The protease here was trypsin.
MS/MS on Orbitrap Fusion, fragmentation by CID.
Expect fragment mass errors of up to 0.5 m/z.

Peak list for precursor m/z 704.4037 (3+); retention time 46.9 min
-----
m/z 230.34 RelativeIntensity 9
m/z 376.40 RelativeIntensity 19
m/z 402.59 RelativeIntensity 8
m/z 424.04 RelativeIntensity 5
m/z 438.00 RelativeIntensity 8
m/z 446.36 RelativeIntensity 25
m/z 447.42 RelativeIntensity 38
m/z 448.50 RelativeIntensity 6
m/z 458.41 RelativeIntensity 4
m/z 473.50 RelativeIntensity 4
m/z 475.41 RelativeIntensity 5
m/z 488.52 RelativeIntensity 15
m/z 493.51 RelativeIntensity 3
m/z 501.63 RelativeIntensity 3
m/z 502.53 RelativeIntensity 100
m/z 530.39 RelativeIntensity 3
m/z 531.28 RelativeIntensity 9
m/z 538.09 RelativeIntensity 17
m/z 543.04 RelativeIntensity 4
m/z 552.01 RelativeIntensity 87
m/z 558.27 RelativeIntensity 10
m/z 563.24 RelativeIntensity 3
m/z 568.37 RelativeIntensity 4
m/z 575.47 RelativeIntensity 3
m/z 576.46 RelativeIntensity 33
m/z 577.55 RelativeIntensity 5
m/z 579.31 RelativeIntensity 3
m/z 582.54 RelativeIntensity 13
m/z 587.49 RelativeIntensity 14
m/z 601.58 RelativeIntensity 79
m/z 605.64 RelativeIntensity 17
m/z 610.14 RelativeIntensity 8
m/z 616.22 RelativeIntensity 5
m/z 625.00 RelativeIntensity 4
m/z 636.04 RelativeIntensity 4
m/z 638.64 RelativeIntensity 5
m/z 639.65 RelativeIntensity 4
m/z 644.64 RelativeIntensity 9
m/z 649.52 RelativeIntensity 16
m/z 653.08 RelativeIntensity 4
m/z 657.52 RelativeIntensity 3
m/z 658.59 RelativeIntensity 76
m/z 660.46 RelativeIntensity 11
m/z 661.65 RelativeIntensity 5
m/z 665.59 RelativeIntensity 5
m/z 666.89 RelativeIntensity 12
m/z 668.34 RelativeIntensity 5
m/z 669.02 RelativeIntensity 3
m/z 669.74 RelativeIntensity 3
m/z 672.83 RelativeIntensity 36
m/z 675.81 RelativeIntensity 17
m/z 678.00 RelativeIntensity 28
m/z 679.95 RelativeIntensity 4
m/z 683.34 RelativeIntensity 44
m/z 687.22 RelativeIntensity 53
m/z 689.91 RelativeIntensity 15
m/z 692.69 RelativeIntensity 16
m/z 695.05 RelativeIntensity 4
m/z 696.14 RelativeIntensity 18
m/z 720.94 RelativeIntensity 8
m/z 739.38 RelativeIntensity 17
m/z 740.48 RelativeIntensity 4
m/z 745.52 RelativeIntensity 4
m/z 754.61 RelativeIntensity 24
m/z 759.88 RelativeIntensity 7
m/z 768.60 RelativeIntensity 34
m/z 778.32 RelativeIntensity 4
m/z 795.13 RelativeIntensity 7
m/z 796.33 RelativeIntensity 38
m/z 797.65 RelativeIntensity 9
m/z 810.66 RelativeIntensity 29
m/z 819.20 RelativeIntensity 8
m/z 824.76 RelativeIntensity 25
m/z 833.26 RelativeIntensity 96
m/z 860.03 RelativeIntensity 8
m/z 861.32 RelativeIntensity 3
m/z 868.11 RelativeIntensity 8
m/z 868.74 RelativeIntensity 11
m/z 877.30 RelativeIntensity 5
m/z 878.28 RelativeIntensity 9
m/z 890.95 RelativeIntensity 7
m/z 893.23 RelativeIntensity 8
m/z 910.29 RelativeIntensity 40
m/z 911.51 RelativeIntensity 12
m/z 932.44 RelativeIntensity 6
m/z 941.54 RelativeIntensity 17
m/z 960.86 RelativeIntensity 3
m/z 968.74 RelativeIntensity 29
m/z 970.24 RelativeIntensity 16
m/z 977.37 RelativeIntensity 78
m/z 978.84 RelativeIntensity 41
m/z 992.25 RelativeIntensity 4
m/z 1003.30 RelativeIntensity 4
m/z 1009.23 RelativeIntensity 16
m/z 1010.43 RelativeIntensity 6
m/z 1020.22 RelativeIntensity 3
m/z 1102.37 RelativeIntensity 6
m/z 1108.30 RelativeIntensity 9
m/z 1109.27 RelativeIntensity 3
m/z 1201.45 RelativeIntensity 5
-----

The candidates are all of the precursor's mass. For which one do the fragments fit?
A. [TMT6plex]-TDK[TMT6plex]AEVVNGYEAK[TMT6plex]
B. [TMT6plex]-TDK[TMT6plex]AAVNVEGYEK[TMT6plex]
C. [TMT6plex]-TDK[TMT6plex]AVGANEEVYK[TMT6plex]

A
Matched fragment ions of the b and y series: 23 for A, 9 for B and 11 for C.

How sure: 99%
Ion assignments:
- y1, 376.40
- b2, 446.36
- y2, 447.42
- y2 M+1, 448.50
- b5(2+), 502.53
- b6(2+), 552.01
- y3, 576.46
- y3 M+1, 577.55
- b7(2+), 601.58
- b8-18(2+), 649.52
- b8(2+), 658.59
- b9-18(2+), 678.00
- b9(2+), 687.22
- y4, 739.38
- y4 M+1, 740.48
- b10(2+), 768.60
- y11-18(2+) or b11-17(2+), 824.76
- b11(2+), 833.26
- b12(2+), 868.74